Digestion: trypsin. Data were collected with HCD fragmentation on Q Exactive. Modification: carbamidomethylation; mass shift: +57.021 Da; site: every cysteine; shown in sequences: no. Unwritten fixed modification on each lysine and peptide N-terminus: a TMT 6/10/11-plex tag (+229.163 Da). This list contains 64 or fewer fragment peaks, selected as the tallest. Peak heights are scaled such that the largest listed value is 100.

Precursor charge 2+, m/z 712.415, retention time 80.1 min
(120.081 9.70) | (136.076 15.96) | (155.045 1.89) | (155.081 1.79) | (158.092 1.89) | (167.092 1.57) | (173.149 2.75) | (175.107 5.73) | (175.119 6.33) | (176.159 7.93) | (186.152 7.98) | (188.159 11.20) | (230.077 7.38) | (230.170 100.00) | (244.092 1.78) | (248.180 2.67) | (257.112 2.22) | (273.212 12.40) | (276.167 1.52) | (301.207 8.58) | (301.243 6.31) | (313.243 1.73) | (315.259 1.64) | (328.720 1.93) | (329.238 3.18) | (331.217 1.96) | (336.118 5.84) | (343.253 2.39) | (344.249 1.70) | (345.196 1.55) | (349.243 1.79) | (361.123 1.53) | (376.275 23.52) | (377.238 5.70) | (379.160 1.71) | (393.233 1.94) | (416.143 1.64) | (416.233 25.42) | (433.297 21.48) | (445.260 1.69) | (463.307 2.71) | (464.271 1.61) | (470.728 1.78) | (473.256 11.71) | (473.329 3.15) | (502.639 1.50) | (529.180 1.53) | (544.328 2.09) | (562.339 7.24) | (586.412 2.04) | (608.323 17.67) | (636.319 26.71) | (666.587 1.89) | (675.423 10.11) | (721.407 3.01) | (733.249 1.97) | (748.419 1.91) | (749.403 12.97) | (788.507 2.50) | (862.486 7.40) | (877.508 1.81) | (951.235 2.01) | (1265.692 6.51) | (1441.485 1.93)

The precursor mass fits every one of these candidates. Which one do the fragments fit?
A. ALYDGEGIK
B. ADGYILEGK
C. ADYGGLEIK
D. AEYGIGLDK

Answer: B

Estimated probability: 0.99
Identified fragments:
376.275 → y1
433.297 → y2
562.339 → y3
675.423 → y4
788.507 → y5
301.207 → b1
416.233 → b2
473.256 → b3
636.319 → b4
749.403 → b5
862.486 → b6
544.328 → y3-18
273.212 → a1
445.260 → a3
608.323 → a4
721.407 → a5
336.118 → internal DGY
136.076 → immonium Y
230.170 → tag ion